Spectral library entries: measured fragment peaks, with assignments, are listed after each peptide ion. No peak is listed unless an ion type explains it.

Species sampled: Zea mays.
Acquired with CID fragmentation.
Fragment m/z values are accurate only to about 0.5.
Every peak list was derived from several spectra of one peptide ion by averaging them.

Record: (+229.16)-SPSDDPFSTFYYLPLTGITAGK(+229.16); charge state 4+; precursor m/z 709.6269
376.42 15 y(1)
433.33 100 y(2)
504.52 14 y(3)
543.93 18 y(9)^2+
605.47 10 y(4)
681.86 24 y(11)^2+
731.43 9 b(5)
737.34 63 b(11)^2+
763.36 69 y(12)^2+
818.76 40 b(12)^2+
837.07 10 y(13)^2+
1116.00 10 b(18)^2+
Certainty: very strong

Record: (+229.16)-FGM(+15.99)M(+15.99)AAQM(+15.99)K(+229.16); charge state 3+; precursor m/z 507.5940
435.65 100 b(6)^2+
634.43 14 y(3)-NH3
651.34 94 y(3)
652.51 7 y(3) iso1
722.49 11 y(4)
723.48 1 y(4) iso1
728.30 23 b(4)
799.41 30 b(5)
800.49 6 b(5) iso1
870.37 34 b(6)
998.43 4 b(7)
Certainty: very strong